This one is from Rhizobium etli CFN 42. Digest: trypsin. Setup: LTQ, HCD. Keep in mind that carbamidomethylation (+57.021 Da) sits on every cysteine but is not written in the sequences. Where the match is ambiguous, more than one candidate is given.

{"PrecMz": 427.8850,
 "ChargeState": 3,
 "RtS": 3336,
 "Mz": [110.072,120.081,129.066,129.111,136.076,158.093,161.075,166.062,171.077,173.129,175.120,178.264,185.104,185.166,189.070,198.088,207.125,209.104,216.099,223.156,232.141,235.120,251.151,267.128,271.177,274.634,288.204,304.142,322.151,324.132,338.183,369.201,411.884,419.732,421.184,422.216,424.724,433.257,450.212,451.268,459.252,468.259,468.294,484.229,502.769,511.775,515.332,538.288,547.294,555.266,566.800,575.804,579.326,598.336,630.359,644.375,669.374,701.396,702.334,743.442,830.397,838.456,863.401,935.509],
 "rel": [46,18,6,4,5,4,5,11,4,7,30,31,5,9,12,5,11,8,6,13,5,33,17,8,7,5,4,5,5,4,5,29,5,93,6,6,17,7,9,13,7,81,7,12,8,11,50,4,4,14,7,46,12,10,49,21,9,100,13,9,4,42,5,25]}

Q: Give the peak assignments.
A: 175.12: y1 +R; 288.20: y2 +L; 515.33: y5 +GGL; 630.36: y6 +N(deam); 701.40: y7 +A; 838.46: y8 +H; 419.73: y8^2+; 935.51: y9 +P; 468.26: y9^2+; 511.78: y10^2+ +S; 547.29: y11^2+ +A; 575.80: y12^2+ +G; 189.07: b2 +MG; 158.09: y1-NH3; 271.18: y2-NH3; 502.77: y10-H2O^2+; 538.29: y11-H2O^2+; 566.80: y12-H2O^2+; 161.08: a2; 129.07: internal GA; 198.09: internal GAS-H2O; 207.13: internal PH-CO; 209.10: internal HA; 216.10: internal GAS; 235.12: internal PH; 304.14: internal SPH-H2O; 322.15: internal SPH; 324.13: internal HAN(deam); 421.18: internal PHAN(deam); 110.07: Imm-H

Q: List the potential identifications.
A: MGASPHAN(deam)GGLLR [0.99]

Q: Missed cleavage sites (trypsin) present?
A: Missed cleavages: none.

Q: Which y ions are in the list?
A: y1, y2, y5, y6, y7, y8, y9, y10, y11 and y12.

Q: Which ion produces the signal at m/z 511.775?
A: m/z 511.775 corresponds to y10^2+, i.e. the last 10 residues (SPHANGGLLR), charge 2+.